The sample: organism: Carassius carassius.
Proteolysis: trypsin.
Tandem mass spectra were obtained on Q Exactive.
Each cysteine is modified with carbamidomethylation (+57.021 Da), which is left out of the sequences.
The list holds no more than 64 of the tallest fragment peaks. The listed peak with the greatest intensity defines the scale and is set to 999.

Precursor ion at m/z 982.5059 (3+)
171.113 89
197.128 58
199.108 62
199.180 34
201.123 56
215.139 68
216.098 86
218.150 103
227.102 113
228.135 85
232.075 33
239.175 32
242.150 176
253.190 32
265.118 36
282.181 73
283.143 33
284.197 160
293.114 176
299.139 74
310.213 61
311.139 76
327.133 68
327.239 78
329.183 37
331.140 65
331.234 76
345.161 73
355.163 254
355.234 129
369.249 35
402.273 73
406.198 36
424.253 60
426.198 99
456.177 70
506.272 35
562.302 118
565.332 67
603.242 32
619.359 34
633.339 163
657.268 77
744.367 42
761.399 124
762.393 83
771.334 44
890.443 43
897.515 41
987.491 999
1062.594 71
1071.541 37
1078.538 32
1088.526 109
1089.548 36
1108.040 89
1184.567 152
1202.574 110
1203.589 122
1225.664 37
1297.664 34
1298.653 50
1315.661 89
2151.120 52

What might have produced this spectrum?
LGLALNFSVFYYEILNTPEQACALAK
Conf.: 99%
Close rivals: none close

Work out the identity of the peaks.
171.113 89 b2
197.128 58 n/a
199.108 62 internal TP
199.180 34 n/a
201.123 56 y2-NH3
215.139 68 n/a
216.098 86 internal NT
218.150 103 y2
227.102 113 internal PE
228.135 85 internal LN
232.075 33 internal AC
239.175 32 n/a
242.150 176 internal GLA
253.190 32 n/a
265.118 36 internal YE-CO
282.181 73 n/a
283.143 33 internal FY-CO
284.197 160 b3
293.114 176 internal YE
299.139 74 internal YY-CO
310.213 61 n/a
311.139 76 internal FY
327.133 68 internal YY
327.239 78 a4
329.183 37 internal LNT
331.140 65 n/a
331.234 76 y3
345.161 73 internal CAL
355.163 254 internal PEQ
355.234 129 b4
369.249 35 n/a
402.273 73 y4
406.198 36 internal YEI
424.253 60 n/a
426.198 99 internal PEQA
456.177 70 internal YYE
506.272 35 n/a
562.302 118 y5
565.332 67 b6-NH3
603.242 32 internal FYYE
619.359 34 n/a
633.339 163 y6
657.268 77 internal PEQACA
744.367 42 y7-NH3
761.399 124 y7
762.393 83 n/a
771.334 44 n/a
890.443 43 y8
897.515 41 b9-H2O
987.491 999 y9
1062.594 71 b10
1071.541 37 n/a
1078.538 32 n/a
1088.526 109 n/a
1089.548 36 n/a
1108.040 89 n/a
1184.567 152 y11-H2O
1202.574 110 y11
1203.589 122 n/a
1225.664 37 b11
1297.664 34 y12-H2O
1298.653 50 y12-NH3
1315.661 89 y12
2151.120 52 n/a

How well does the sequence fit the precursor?
Computed m/z 982.5088, giving -2.9 ppm error.